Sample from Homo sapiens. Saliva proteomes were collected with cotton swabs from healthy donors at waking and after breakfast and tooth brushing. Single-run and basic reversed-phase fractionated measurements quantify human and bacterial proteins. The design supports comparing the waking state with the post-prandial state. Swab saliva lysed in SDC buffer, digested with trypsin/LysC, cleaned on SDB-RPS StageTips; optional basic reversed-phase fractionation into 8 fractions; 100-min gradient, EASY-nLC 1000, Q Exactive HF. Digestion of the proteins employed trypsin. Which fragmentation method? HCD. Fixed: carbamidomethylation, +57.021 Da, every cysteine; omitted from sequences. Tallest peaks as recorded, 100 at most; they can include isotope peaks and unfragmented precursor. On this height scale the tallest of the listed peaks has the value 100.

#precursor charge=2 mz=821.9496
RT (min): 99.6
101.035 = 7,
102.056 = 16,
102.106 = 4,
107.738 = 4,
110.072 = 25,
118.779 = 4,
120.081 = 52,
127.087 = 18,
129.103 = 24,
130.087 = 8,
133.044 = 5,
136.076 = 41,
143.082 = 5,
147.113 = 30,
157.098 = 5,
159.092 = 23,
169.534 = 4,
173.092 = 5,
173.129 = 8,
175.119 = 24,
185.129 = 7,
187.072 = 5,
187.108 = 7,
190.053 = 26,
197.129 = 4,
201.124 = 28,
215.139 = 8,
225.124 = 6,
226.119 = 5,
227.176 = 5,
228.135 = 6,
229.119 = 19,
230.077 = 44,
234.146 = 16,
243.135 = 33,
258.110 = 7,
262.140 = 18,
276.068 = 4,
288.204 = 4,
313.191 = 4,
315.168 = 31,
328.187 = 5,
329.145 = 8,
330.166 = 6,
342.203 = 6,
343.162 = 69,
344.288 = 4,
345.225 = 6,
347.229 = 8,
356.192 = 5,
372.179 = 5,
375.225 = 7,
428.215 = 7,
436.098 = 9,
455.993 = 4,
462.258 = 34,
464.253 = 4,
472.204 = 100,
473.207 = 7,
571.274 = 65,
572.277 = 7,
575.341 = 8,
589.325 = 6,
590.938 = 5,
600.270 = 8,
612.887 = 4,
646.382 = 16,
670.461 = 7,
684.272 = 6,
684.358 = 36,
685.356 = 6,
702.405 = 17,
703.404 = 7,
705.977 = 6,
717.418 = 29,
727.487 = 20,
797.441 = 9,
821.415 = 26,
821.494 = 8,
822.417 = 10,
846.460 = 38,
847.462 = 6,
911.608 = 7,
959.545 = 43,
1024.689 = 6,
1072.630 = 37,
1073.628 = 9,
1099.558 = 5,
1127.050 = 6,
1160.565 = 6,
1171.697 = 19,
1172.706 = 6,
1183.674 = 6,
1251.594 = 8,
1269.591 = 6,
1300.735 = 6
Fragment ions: 147.113 = y1+ | 234.146 = y2+ | 347.229 = y3+ | 462.258 = y4+ | 575.341 = y5+ | 646.382 = y6+ | 717.418 = y7+ | 846.460 = y8+ | 959.545 = y9+ | 1072.630 = y10+ | 1171.697 = y11+ | 1300.735 = y12+ | 101.035 = b1+ | 230.077 = b2+ | 343.162 = b3+ | 472.204 = b4+ | 571.274 = b5+ | 684.358 = b6+ | 797.441 = b7+ | 129.103 = y1-H2O+ | 130.087 = y1-NH3+ | 315.168 = a3+ | 143.082 = internal-AA | 173.129 = internal-LS-CO | 185.129 = internal-AI | 201.124 = internal-LS | 215.139 = internal-EL-CO | 225.124 = internal-EL-H2O | 227.176 = internal-LL | 229.119 = internal-EV | 243.135 = internal-EL | 342.203 = internal-LEV | 372.179 = internal-ELE | 102.056 = E immonium | 473.207 = b4+ isotope | 572.277 = b5+ isotope | 685.356 = b6+ isotope | 847.462 = y8+ isotope | 1073.628 = y10+ isotope | 1172.706 = y11+ isotope
Best candidate: [+43.0058]-GELEVLLEAAIDLSK
Match probability: 0.99
Precursor error: +1.3 ppm
Matched intensity: 61%
Bonds covered: 14 of 14
Observed mass: 1641.885 Da
Residues whose order the peaks leave open: none